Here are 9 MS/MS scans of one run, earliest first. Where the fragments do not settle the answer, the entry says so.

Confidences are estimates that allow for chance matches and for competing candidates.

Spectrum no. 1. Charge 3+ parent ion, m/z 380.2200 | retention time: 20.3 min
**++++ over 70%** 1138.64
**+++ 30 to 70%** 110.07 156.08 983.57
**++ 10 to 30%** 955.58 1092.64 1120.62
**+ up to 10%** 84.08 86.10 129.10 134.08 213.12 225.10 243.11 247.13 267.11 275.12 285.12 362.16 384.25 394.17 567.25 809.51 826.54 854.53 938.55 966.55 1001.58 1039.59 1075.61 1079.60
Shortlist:
1. RARQKTLEH, fairly confident
Calculated monoisotopic mass: 1137.6367 Da
Error: +1.3 ppm
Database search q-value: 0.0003
Taxon: Homo sapiens
Ions assigned:
K-NH3 immonium: 84.08
L/I immonium: 86.10
H immonium: 110.07
y1: 156.08
y2-H2O: 267.11
y2: 285.12
b3: 384.25
a7: 826.54
b7: 854.53
a8: 955.58
b8-NH3: 966.55
b8: 983.57
prec: 1138.64

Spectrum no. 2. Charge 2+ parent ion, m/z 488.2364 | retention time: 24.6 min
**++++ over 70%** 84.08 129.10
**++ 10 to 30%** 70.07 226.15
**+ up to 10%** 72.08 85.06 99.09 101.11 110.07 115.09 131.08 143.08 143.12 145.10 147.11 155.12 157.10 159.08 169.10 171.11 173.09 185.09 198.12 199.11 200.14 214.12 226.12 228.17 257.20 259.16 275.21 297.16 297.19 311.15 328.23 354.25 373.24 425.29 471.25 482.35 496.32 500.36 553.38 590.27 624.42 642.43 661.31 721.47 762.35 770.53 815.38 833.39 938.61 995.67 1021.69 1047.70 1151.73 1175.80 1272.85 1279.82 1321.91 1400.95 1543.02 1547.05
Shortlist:
1. AAATAYDRH, fairly confident
Calculated monoisotopic mass: 974.4570 Da
Error: +1.3 ppm
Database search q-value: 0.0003
Taxon: Homo sapiens
Ions assigned:
H immonium: 110.07
a2: 115.09
b2: 143.08
b3: 214.12
b4-H2O: 297.16
y4: 590.27
y5: 661.31
y6: 762.35
y7-H2O: 815.38
y7: 833.39

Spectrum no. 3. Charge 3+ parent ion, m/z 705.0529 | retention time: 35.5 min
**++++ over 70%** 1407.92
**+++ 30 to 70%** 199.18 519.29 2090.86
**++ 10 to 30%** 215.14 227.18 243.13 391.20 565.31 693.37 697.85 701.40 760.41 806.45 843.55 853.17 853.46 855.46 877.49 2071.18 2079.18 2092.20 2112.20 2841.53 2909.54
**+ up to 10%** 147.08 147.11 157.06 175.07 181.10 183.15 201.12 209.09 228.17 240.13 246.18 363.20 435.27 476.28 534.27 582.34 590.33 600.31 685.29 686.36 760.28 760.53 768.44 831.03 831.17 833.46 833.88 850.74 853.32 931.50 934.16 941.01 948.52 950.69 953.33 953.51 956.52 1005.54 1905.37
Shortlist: unknown

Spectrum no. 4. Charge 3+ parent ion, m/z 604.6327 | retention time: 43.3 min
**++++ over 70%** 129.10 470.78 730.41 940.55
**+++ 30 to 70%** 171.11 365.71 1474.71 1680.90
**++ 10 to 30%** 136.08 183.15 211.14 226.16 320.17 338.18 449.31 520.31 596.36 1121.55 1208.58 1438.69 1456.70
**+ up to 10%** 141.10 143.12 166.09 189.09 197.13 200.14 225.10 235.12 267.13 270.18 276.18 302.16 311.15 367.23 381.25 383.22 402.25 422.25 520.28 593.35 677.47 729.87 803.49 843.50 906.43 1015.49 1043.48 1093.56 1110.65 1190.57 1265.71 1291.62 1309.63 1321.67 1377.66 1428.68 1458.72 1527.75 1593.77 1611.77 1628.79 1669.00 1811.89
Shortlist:
1. ISHPGLDNSRPFHSTF, fairly confident
Calculated monoisotopic mass: 1810.8751 Da
Error: +0.7 ppm
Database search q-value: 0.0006
Taxon: Homo sapiens
Ions assigned:
y1: 166.09
y2: 267.13
b3-H2O: 320.17
b3: 338.18
b13 2+: 729.87
b12: 1321.67
y12: 1377.66
y13-H2O: 1456.70
b13: 1458.72
y13: 1474.71
b14-H2O: 1527.75
y14-H2O: 1593.77
y14: 1611.77
b15-H2O: 1628.79
prec: 1811.89
Likely interfering peptide: VAVPLPLHRAH (2+, m/z 605.36): b2 171.11, b3 270.18, b4 367.23, y3 383.22, y4 520.28, y6 730.41, y7 843.50, y8 940.55, y10 1110.65

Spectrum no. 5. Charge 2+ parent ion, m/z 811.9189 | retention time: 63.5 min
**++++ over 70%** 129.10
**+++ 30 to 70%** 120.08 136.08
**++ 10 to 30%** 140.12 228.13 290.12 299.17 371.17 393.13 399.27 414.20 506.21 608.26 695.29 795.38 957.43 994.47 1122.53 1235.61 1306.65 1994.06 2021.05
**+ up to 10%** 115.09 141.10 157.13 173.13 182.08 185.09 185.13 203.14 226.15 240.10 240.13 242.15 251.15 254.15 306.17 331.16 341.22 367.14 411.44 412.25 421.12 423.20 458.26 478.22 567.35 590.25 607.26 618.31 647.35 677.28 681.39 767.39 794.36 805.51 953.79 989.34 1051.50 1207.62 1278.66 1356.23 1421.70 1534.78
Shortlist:
1. GRFASFEAQGALANIA, confident
Calculated monoisotopic mass: 1621.8213 Da
Error: +1.2 ppm
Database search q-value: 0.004
Taxon: Homo sapiens
Ions assigned:
F immonium: 120.08
y2-H2O: 185.13
y2: 203.14
internal GAL: 242.15
y3-H2O: 299.17
internal LANI: 412.25
b12 2+: 618.31
b15 2+: 767.39
b7: 795.38
b9: 994.47
b10: 1051.50
b11: 1122.53
a12: 1207.62
b12: 1235.61
a13: 1278.66
b13: 1306.65

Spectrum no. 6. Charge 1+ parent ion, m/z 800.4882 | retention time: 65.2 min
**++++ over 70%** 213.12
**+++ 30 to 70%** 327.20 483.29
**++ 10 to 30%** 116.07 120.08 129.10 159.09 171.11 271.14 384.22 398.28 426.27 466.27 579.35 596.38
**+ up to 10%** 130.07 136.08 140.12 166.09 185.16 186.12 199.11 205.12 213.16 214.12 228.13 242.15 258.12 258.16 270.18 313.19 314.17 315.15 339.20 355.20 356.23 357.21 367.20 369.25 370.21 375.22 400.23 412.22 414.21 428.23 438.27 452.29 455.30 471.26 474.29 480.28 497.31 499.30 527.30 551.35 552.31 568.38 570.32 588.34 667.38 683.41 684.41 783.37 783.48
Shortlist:
1. VINVGISV, fairly confident
Calculated monoisotopic mass: 799.4804 Da
Error: +0.7 ppm
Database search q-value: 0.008
Taxon: Homo sapiens
Ions assigned:
a2: 185.16
y2: 205.12
b2: 213.16
internal VGI: 270.18
internal NVG: 271.14
b3: 327.20
y4-H2O: 357.21
y4: 375.22
internal INVG: 384.22
a4: 398.28
b4: 426.27
a5: 455.30
b5-NH3: 466.27
y5: 474.29
b5: 483.29
a6: 568.38
y6-H2O: 570.32
b6-NH3: 579.35
y6: 588.34
b6: 596.38
b7: 683.41

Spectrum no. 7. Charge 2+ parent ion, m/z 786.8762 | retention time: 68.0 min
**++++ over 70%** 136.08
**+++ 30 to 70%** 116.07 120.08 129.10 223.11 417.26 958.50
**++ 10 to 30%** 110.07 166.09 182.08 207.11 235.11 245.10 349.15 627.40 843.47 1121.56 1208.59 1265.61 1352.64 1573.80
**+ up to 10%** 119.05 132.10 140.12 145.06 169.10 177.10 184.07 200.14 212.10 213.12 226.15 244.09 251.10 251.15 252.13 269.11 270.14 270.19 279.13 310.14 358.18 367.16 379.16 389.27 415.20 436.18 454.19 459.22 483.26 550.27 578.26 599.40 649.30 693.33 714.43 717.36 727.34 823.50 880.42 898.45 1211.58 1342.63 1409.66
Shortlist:
1. YAYPATAAAPM(+15.99)IGYP, leaning
Ions assigned:
y1: 116.07
Y immonium: 136.08
a2: 207.11
b2: 235.11
internal PAT-H2O: 252.13
internal PAT: 270.14
y2: 279.13
internal PM(+15.99)I: 358.18
internal PM(+15.99)IG: 415.20
internal PATAAA: 483.26
internal PM(+15.99)IGY: 578.26
b6-H2O: 649.30
y6: 693.33
b9: 880.42
y14: 1409.66

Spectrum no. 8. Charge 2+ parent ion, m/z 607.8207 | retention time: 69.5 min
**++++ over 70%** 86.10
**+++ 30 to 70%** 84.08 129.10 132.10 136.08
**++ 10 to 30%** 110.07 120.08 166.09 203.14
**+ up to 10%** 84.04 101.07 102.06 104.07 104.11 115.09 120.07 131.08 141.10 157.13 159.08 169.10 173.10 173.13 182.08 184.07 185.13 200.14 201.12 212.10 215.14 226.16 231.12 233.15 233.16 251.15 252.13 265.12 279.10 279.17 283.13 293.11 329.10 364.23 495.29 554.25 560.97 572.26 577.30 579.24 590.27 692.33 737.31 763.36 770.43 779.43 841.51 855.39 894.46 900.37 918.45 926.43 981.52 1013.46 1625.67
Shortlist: none found
Some peaks fit a peptide that may have been co-isolated: SAYDGKDYIAL (2+, m/z 608.30): y1 132.10, b2 159.08, y2 203.14, b7 737.31, y7 779.43, y8 894.46, b8 900.37, b9 1013.46

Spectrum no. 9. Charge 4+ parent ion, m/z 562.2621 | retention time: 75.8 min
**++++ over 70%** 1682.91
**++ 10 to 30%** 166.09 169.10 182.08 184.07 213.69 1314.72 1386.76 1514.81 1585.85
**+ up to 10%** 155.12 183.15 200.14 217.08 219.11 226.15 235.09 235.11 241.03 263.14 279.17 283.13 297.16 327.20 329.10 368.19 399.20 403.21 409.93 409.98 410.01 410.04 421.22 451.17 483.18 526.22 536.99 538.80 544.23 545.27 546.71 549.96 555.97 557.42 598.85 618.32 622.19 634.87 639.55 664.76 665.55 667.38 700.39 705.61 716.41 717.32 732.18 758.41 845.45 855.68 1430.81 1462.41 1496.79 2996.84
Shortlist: no confident match

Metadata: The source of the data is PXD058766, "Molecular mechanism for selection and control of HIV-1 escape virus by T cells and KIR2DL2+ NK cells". Species in the dataset: Homo sapiens and Human immunodeficiency virus 1. Conditions of this sample: strain: CD4.221-C*12:02; material: B lymphoblastoid cells; treatment: HIV-1 NL4-3 PolV472A infection; genotype: virus Pol V472A mutant; time: 3 days post infection; extract: HLA class I peptides (W6/32 immunoprecipitation); fraction: even fraction pool. The peptides were measured without protease digestion. MS/MS acquired on Q Exactive HF.